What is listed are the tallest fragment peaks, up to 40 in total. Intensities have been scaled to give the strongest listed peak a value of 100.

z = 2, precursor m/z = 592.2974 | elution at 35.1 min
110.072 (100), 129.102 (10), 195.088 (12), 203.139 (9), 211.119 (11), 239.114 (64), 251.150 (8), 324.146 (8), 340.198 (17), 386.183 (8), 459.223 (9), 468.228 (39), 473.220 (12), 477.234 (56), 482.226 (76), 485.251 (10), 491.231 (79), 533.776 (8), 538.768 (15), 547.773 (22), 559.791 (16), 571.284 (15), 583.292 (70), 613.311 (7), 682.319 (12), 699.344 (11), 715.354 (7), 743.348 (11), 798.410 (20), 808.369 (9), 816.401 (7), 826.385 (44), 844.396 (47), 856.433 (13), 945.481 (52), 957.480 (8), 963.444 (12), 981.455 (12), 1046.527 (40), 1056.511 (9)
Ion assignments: y2 +LA = 203.139, y3 +H = 340.198, y6 +SGS = 571.284, y7 +Q = 699.344, y8 +V = 798.410, y9 +F = 945.481, y10 +T = 1046.527, b2 +HT = 239.114, b3 +F = 386.183, b4 +V = 485.251, b5 +Q = 613.311, b8 +SGS = 844.396, b9 +H = 981.455, b9 2+ = 491.231, b10 2+ +L = 547.773, b8-H2O = 826.385, b9-H2O = 963.444, b9-H2O 2+ = 482.226, b10-H2O 2+ = 538.768, a2 = 211.119, a8 = 816.401, p-H2O 2+ = 583.292, int. HL = 251.150, imm. H = 110.072
Likeliest peptide: HTFVQSGSHLA
Conf.: firm
PTMs: none
Chemical formula: C52H78N16O16
Calculated mass: 1182.5782 Da
Explained intensity: 76%
Bonds covered: 8 of 10
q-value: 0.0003
Source protein: Catalase (CAT, P04040)
Protein positions: 510-520
Taxon: Homo sapiens

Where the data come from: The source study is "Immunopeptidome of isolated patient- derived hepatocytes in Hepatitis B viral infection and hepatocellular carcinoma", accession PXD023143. Organism of origin: Homo sapiens. Sample details: extract: HLA-I bound peptides (immunoprecipitation). The peptides were not produced by a protease digestion step. The peptide ions were fragmented by HCD; the mass spectrometer was Orbitrap Fusion Lumos.